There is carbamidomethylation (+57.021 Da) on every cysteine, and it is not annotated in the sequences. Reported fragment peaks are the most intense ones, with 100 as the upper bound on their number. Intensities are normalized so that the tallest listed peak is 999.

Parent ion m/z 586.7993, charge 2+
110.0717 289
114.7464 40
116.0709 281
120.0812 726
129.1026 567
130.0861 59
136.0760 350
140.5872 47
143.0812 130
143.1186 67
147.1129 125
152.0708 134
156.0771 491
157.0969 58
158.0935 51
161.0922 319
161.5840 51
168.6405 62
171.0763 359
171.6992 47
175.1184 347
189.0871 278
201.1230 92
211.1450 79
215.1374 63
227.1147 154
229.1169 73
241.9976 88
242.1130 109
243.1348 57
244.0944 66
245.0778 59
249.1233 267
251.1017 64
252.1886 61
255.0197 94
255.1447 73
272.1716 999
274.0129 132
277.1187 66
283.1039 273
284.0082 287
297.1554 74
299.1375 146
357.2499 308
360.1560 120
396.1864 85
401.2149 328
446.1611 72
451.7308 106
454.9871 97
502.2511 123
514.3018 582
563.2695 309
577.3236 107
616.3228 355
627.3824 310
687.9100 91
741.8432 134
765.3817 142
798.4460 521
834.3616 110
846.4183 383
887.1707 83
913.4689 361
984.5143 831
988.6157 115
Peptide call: STAN(+0.98)GNLLEPR [0.99]
Mods: deamidation on N4; Molecular formula: C48H81N15O19; Error: +0.6 ppm; Explained intensity: 40%; Backbone bonds with an ion: 8 of 10; Neutral mass: 1171.584 Da; Order taken from the database: S1-T2, G5-N6
Peak identities: 158.0935: y1-NH3, 161.0922: a2, 171.0763: b2-H2O, 175.1184: y1, 189.0871: b2, 242.1130: b3-H2O, 244.0944: AN(+0.98)G internal, 255.1447: y2-NH3, 272.1716: y2, 401.2149: y3, 514.3018: y4, 627.3824: y5, 798.4460: y7, 913.4689: y8, 984.5143: y9

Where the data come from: The sample was obtained from Homo sapiens. The proteins underwent trypsin digestion. The method of fragmentation was HCD.